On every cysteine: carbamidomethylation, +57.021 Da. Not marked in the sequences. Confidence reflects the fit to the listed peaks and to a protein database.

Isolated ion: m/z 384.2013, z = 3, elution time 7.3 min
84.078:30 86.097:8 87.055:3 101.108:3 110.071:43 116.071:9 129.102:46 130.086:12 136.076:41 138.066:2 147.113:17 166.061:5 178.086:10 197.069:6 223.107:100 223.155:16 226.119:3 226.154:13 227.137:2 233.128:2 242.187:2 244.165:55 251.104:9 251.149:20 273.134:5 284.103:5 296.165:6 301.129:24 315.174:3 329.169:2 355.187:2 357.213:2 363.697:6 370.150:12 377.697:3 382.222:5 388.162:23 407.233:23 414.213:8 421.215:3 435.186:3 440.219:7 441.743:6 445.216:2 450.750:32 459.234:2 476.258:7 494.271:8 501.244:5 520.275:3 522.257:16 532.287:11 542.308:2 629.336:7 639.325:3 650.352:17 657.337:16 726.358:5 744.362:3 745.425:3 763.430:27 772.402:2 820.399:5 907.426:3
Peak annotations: 147.113: y1 +K | 244.165: y2 +P | 407.233: y3 +Y | 522.257: y4 +D | 650.352: y5 +K | 763.430: y6 +L | 382.222: y6^2 | 450.750: y7^2 +H | 532.287: y8^2 +Y | 251.104: b2 +SY | 388.162: b3 +H | 501.244: b4 +L | 629.336: b5 +K | 315.174: b5^2 | 744.362: b6 +D | 907.426: b7 +Y | 129.102: y1-H2O | 130.086: y1-NH3 | 226.154: y2-H2O | 227.137: y2-NH3 | 745.425: y6-H2O | 441.743: y7-H2O^2 | 370.150: b3-H2O | 726.358: b6-H2O | 445.216: b7-H2O^2 | 223.107: a2 | 223.155: internal HL-CO | 242.187: internal LK | 251.149: internal HL | 273.134: internal YH-CO | 301.129: internal YH | 357.213: internal LKD | 414.213: internal YHL | 494.271: internal HLKD | 520.275: internal LKDY | 542.308: internal YHLK | 86.097: Imm-L/I | 101.108: Imm-K | 110.071: Imm-H | 136.076: Imm-Y
Interpretation: SYHLKDYPK (prob. 0.99)
Modifications: none | Calculated mass: 1149.5819 Da | Mass error: +0.2 ppm | Explained intensity: 82% | Cleavages seen: 8 of 8 | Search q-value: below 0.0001 | Source protein: aldehyde dehydrogenase (NAD(+)) (SMACR_03754, A0A8S8ZIJ7) | Protein positions: 459-467 | Taxon: Sordaria macrospora | Neutral mass: 1149.582 Da | Stretches of unproven order: none

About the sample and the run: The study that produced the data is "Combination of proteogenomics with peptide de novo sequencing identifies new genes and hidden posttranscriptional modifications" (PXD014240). Sampled organism(s): Sordaria macrospora. Sample details: strain: R19027 (wild type); genotype: wild type; genome: PRJNA391581; material: mycelium; time: 7 days; medium: BMM liquid medium; method: trypsin digestion, pH 8. The proteins had been digested by trypsin.